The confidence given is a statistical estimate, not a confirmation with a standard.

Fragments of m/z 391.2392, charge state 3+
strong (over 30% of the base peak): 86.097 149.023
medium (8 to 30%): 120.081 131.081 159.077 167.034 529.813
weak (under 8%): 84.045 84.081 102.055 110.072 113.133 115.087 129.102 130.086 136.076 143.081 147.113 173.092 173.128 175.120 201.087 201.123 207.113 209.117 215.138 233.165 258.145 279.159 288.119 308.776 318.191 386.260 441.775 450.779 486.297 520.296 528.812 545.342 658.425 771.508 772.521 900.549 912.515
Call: LSAEILRLEK (0.99)
Calculated mass: 1170.6972 Da
Mass error: -1.2 ppm
Cleavages seen: 7 of 9
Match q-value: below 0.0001
Source protein: Calcium-binding and coiled-coil domain-containing protein 1 (CALCOCO1, Q9P1Z2)
Organism: Homo sapiens
Neutral mass: 1170.696 Da
Peak labels: {"imm. E-H2O": 84.045, "imm. K-NH3": 84.081, "imm. L/I": 86.097, "imm. E": 102.055, "y1-H2O": 129.102, "y1-NH3": 130.086, "y1": 147.113, "a2": 173.128, "b2": 201.123, "y2-H2O": 258.145, "internal-SAE": 288.119, "y6++": 386.260, "y7-H2O++": 441.775, "y7++": 450.779, "y8++": 486.297, "y9++": 529.813, "y4": 545.342, "y5": 658.425, "y6": 771.508, "y7": 900.549}

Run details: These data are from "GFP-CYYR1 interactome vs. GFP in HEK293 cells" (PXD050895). Species sampled: Homo sapiens. Recorded for this sample: strain: HEK293; material: cell lysate; extract: GFP-Trap affinity pull-down. Proteins were cut into peptides with trypsin. The instrument was Q Exactive HF-X, and the fragmentation method was HCD.